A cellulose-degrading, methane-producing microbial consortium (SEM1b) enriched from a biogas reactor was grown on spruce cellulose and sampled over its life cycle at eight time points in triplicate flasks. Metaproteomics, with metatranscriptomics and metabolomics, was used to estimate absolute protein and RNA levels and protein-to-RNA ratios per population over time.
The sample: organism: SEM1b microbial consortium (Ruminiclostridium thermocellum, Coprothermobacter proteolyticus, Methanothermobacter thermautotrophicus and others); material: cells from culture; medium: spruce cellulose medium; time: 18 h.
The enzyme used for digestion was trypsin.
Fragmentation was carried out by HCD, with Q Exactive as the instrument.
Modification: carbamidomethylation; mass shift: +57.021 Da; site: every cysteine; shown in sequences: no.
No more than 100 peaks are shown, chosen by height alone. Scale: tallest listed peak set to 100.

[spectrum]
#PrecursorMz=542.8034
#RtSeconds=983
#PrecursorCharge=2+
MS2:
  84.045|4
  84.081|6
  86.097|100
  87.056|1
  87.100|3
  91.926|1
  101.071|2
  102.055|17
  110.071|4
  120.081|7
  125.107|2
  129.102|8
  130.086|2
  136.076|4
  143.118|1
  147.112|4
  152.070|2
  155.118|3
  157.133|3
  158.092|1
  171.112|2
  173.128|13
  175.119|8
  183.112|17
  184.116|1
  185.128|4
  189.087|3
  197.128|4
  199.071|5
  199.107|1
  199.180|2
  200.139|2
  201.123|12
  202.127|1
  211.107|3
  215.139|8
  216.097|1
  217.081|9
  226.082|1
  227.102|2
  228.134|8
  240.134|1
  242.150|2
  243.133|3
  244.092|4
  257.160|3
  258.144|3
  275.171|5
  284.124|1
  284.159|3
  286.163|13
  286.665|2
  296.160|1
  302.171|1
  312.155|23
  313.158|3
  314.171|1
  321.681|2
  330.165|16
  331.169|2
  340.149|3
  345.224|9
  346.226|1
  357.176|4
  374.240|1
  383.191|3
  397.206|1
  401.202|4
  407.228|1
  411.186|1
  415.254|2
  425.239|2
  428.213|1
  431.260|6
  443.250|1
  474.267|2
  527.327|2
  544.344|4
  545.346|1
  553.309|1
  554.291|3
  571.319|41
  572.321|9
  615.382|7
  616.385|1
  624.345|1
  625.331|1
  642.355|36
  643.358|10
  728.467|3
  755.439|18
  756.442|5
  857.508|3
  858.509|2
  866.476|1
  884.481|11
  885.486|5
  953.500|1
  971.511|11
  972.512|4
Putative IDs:
- LSEIAPEGLR (99%)
PTMs: none | Theoretical neutral mass: 1083.5924 Da | Error: -0.2 ppm | Explained intensity: 78% | Cleavages seen: 8 of 9 | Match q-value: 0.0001 | Source protein: Diaminopimelate decarboxylase (lysA, O27390) | Taxon: Methanothermobacter thermautotrophicus | Residues whose order the peaks leave open: G8-L9
Explained peaks: 175.12 y1, 345.22 y3, 474.27 y4, 571.32 y5, 286.16 y5^2, 642.36 y6, 321.68 y6^2, 755.44 y7, 884.48 y8, 971.51 y9, 201.12 b2, 330.17 b3, 443.25 b4, 158.09 y1-NH3, 553.31 y5-H2O, 554.29 y5-NH3, 624.35 y6-H2O, 625.33 y6-NH3, 866.48 y8-H2O, 953.50 y9-H2O, 183.11 b2-H2O, 312.16 b3-H2O, 425.24 b4-H2O, 173.13 a2, 302.17 a3, 415.25 a4, 143.12 int(GL-CO), 157.13 int(IA-CO), 171.11 int(GL), 185.13 int(IA), 189.09 int(SE-CO), 199.07 int(SE-H2O), 199.11 int(PE-CO), 215.14 int(EI-CO), 217.08 int(SE), 227.10 int(PE), 243.13 int(EI), 284.12 int(PEG), 296.16 int(EIA-H2O), 314.17 int(EIA), 397.21 int(PEGL), 401.20 int(SEIA), 84.05 E-H2O immonium, 86.10 L/I immonium, 102.06 E immonium, 87.10 L/I immonium+i, 184.12 b2-H2O+i, 202.13 b2+i, 286.67 y5^2+i, 313.16 b3-H2O+i, 331.17 b3+i, 346.23 y3+i, 572.32 y5+i, 643.36 y6+i, 756.44 y7+i, 885.49 y8+i, 972.51 y9+i